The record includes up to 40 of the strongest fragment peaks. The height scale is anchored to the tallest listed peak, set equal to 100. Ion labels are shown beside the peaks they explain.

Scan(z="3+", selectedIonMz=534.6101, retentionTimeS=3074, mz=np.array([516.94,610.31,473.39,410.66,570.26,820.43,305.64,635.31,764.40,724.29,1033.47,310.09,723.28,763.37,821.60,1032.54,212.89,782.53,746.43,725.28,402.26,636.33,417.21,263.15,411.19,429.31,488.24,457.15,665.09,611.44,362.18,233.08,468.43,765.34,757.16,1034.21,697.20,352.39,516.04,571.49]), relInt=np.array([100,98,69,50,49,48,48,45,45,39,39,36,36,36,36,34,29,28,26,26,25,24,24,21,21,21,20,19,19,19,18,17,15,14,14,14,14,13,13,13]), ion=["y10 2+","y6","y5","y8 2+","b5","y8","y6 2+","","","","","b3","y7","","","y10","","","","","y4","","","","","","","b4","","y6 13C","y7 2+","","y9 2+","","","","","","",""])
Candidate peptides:
1. GHDFIPDPIHAGGLR	99%
PTMs: none
Calculated monoisotopic mass: 1600.8110 Da
Mass error: -1.6 ppm
Explained intensity: 52%
Bonds covered: 9 of 14
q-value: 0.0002
Measured neutral mass: 1600.808 Da
Order not shown by the fragments: G1-D3, G12-R15

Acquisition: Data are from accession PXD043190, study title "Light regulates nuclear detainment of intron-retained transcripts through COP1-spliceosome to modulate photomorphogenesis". Sample source (organism): Arabidopsis thaliana. Digestion protease: trypsin. Mass spectrometer Orbitrap Fusion, fragmentation HCD. Fragments were measured at unit resolution, so match them within 0.5 m/z.